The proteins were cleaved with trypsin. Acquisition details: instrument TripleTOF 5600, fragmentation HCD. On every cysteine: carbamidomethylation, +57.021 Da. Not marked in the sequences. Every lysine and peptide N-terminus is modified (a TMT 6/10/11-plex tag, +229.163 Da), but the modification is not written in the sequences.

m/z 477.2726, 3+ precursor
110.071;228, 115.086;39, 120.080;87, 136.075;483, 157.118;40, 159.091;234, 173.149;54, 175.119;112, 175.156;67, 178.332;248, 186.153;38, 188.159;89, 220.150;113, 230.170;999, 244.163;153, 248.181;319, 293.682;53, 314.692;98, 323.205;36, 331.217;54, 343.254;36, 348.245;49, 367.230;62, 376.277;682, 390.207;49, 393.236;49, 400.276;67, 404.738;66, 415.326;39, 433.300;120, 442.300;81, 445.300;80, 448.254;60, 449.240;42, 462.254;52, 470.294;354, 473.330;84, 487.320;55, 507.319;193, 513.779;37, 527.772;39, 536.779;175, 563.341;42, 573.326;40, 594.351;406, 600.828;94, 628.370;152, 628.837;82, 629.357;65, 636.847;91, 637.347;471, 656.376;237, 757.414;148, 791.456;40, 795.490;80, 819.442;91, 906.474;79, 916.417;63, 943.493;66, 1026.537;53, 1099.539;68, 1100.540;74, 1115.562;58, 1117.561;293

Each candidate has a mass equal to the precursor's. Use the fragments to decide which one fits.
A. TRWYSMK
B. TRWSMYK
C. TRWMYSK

A; TRWYSMK.

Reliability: 99%
Annotated peaks:
mz,ion
136.075,imm(Y)
159.091,imm(W)
230.170,whole tag
244.163,b2++
331.217,b1
376.277,y1
462.254,b5++
470.294,b2-NH3
487.320,b2
507.319,y2
527.772,b6++
594.351,y3
656.376,b3-NH3
757.414,y4
819.442,b4-NH3
906.474,b5-NH3
943.493,y5